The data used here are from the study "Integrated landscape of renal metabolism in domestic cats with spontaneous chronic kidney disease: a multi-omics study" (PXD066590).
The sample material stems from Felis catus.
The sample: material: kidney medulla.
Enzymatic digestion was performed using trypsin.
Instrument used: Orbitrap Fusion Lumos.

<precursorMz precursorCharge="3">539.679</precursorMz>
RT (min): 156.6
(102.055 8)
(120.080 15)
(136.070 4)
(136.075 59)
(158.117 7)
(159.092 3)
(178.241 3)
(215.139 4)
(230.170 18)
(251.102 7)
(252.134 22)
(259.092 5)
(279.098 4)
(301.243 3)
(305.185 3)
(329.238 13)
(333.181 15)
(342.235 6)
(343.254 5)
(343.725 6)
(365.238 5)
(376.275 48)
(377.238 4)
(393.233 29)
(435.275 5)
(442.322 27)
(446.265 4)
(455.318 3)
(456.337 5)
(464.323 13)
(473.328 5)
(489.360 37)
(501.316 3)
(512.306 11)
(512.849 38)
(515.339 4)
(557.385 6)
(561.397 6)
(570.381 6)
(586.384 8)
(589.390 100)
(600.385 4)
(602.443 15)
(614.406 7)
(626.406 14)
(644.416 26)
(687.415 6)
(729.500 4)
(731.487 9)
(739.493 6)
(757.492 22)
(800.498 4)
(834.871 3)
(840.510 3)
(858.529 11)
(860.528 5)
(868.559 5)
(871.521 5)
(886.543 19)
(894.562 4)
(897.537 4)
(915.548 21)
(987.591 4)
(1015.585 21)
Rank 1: [+229.1629]-LLTSLEELIK[+229.1629]
Certainty: 0.99
Mods: a TMT 6/10/11-plex tag on the N-terminus and a TMT 6/10/11-plex tag on K10; Calculated monoisotopic mass: 1616.0166 Da; Matched intensity: 31%; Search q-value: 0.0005; Taxon: Felis catus; Observed mass: 1616.015 Da
Fragment assignments: 376.28 y1; 489.36 y2; 644.42 b4; 1015.59 b7; 886.54 b6; 230.17 cleaved tag; 602.44 y3; 626.41 b4-H2O; 731.49 y4; 102.06 E immonium; 739.49 b5-H2O; 557.39 b3; 343.25 b1; 456.34 b2; 860.53 y5; 987.59 a7